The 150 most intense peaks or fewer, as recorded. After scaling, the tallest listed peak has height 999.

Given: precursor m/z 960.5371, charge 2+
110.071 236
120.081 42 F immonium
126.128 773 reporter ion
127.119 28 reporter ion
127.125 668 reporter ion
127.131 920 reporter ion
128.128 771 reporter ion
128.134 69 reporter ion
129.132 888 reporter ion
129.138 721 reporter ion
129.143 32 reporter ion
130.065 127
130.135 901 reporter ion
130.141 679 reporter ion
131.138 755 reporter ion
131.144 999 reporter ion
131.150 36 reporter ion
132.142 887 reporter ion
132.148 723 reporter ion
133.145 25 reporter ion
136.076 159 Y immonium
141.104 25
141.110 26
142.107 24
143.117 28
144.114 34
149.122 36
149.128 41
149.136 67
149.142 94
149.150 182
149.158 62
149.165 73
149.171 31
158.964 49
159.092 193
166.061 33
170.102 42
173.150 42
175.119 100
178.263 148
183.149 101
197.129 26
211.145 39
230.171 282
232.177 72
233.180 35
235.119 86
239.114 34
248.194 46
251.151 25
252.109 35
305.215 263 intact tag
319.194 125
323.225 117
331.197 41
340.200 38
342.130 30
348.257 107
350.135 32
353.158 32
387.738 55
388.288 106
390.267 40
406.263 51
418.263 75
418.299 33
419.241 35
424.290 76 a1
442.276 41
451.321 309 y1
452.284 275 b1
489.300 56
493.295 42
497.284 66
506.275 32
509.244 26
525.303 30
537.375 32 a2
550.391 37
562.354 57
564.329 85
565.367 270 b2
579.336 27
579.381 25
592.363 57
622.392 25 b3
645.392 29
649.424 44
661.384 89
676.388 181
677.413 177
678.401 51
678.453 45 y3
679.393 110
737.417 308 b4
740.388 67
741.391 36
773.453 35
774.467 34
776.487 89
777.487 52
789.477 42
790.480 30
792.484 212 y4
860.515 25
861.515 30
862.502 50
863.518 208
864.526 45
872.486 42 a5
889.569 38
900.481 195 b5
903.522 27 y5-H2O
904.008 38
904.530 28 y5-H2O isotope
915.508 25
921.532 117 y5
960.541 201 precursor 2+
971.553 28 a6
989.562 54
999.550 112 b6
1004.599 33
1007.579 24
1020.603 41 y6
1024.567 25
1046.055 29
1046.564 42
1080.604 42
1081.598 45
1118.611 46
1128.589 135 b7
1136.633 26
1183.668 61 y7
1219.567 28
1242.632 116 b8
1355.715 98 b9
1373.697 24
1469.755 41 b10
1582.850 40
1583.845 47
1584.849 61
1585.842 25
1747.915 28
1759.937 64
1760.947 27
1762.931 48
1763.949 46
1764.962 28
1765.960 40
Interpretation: (+304.21)-FLGDYVENLNK(+304.21) (confident)
Mods: a TMTpro tag on the N-terminus and a TMTpro tag on K11
Molecular formula: C76[13C]14H140N16[15N]4O25
Calculated monoisotopic mass: 1919.0650 Da
Matched intensity: 67%
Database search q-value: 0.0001
Protein match: Intermembrane lipid transfer protein VPS13C (Vps13c, Q8BX70)
Position in protein: 14-24
Taxon: Mus musculus
Neutral mass: 1919.060 Da
Stretches of unproven order: none

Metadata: The sample was prepared from Mus musculus. Recorded for this sample: material: heart. The protease used was trypsin. Peptides were fragmented with HCD and the spectra were recorded on Orbitrap Fusion Lumos.